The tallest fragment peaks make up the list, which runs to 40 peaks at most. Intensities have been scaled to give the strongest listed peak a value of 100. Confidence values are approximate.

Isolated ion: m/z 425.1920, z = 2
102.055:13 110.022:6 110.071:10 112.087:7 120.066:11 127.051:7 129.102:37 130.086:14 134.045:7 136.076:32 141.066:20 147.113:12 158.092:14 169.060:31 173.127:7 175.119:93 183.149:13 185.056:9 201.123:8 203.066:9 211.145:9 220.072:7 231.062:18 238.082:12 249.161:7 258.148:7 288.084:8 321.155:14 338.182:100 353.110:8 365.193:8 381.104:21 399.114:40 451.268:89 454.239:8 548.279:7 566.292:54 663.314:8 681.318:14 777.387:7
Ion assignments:
175.119,y1+
338.182,y2+
451.268,y3+
566.292,y4+
663.314,y5+
399.114,b4+
158.092,y1-NH3+
321.155,y2-NH3+
548.279,y4-H2O+
169.060,b2-H2O+
381.104,b4-H2O+
102.055,a1+
112.087,imm. R-NH3
136.076,imm. Y
Candidate sequences:
* EGN(-nh3)DLYR - 75%

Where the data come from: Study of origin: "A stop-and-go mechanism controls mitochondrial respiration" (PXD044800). Derived from Saccharomyces cerevisiae. Digest: trypsin. The measurements were made on Orbitrap Exploris 480.